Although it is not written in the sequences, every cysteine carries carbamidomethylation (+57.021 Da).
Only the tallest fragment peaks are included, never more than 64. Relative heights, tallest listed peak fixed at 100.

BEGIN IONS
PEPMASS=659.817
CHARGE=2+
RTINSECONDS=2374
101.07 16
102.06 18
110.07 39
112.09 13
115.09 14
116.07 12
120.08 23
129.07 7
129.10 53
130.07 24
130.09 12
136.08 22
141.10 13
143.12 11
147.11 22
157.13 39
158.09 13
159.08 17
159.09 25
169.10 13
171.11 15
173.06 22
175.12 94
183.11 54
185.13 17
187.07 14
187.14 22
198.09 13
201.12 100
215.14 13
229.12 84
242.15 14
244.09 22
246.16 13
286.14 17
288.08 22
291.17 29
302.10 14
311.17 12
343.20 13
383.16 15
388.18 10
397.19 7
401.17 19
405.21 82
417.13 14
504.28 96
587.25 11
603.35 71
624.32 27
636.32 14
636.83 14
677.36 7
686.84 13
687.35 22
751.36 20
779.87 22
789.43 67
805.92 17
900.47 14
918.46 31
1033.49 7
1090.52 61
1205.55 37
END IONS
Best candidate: LDGDEWVVNGSK, probability 99%
Elemental formula: C57H87N15O21 | Calculated mass: 1317.6201 Da | Intensity explained: 54% | Source protein: Acyl-CoA dehydrogenase (FRAAL3160, Q0RL01) | Organism: Frankia alni | Observed mass: 1317.619 Da | Order not shown by the fragments: G10-S11
Peak assignments: imm. E (102.06) | y1-18 (129.10) | y1-17 (130.09) | y1 (147.11) | imm. W (159.09) | int. DG (173.06) | a2 (201.12) | b2 (229.12) | b3 (286.14) | int. DGD (288.08) | y3 (291.17) | int. GDE (302.10) | b4-18 (383.16) | y4-17 (388.18) | b4 (401.17) | y4 (405.21) | int. DGDE (417.13) | y5 (504.28) | y6 (603.35) | y7 (789.43) | y8 (918.46) | y9 (1033.49) | y10 (1090.52) | y11 (1205.55)

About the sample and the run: Taxonomy: Frankia alni ACN14a. Recorded for this sample: strain: ACN14a. Digested with trypsin. The instrument in this experiment was Q Exactive.